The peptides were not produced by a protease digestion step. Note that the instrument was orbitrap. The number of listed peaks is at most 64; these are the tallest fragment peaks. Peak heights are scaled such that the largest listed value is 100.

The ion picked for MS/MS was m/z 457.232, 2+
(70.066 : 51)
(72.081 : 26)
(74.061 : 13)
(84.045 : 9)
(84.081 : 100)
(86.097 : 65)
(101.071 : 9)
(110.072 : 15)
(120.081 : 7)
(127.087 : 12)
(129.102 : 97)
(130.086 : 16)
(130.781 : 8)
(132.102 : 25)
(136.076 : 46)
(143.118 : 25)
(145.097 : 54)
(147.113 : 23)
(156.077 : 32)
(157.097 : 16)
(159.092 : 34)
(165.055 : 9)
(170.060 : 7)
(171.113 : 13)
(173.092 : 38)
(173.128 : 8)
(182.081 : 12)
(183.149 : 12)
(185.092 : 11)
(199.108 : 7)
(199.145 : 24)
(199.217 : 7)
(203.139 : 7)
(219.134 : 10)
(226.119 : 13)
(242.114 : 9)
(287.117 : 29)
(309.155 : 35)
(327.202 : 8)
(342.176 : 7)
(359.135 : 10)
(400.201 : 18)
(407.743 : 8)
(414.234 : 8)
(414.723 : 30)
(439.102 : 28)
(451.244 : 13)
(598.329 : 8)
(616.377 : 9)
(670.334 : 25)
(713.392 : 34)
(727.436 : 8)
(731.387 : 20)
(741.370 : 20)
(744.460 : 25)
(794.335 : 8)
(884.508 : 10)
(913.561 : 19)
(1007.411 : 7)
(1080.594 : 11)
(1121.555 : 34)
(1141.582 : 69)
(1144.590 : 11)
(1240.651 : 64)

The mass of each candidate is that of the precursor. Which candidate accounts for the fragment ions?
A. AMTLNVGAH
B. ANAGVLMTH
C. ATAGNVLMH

The answer is C. A count of matched b and y ions gives 1 for A, 1 for B and 6 for C.

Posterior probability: 0.99
Peak identities: 86.097 -> Imm-L/I; 145.097 -> a2; 173.092 -> b2; 156.077 -> y1; 287.117 -> y2; 72.081 -> Imm-V; 670.334 -> y6; 741.370 -> y7; 400.201 -> y3; 110.072 -> Imm-H; 226.119 -> b3-H2O; 74.061 -> Imm-T; 327.202 -> NVL internal; 342.176 -> AGNV internal